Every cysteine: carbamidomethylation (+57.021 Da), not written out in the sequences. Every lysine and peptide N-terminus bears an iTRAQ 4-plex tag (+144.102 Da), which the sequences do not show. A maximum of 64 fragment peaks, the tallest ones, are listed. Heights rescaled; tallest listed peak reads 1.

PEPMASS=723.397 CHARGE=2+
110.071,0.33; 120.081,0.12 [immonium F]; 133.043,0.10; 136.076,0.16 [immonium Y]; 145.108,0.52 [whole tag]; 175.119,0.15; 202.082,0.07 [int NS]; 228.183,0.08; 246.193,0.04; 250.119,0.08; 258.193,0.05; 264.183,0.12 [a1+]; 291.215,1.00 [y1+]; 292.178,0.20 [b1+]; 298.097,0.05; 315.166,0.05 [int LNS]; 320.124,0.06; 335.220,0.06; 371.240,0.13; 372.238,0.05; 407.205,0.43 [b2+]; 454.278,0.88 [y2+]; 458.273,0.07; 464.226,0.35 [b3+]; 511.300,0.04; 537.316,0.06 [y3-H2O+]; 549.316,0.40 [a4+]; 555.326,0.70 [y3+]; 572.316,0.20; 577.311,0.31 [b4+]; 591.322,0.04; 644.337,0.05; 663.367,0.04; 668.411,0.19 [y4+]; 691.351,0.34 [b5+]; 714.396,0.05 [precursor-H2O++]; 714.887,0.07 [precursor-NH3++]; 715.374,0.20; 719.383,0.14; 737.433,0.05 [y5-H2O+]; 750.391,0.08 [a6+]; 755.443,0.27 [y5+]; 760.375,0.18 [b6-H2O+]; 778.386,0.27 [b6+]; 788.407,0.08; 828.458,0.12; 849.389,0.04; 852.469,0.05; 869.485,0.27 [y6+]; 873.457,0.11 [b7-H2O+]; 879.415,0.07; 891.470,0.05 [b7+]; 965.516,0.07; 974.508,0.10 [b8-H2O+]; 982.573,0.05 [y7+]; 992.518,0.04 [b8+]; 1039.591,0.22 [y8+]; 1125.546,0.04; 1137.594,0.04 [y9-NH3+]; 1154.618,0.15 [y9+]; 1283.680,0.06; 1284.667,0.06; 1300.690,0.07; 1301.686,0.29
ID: FDGLNSLTYK
How sure: 99%
Modifications: only the fixed ones
Calculated monoisotopic mass: 1444.7806 Da
Matched intensity: 73%
Bonds covered: 9 of 9
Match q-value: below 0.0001
Protein: Beta-1,4-galactosyltransferase 1 (B4galt1, P15535)
Species: Mus musculus
Measured neutral mass: 1444.779 Da

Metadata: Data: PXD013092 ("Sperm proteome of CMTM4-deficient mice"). Sample species: Mus musculus. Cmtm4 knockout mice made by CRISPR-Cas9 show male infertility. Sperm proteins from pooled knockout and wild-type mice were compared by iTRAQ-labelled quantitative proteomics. Sample conditions: material: sperm; itraq mix: Cmtm4 knockout and wild type. Peptides were produced with trypsin as the protease. The spectra were recorded on Q Exactive.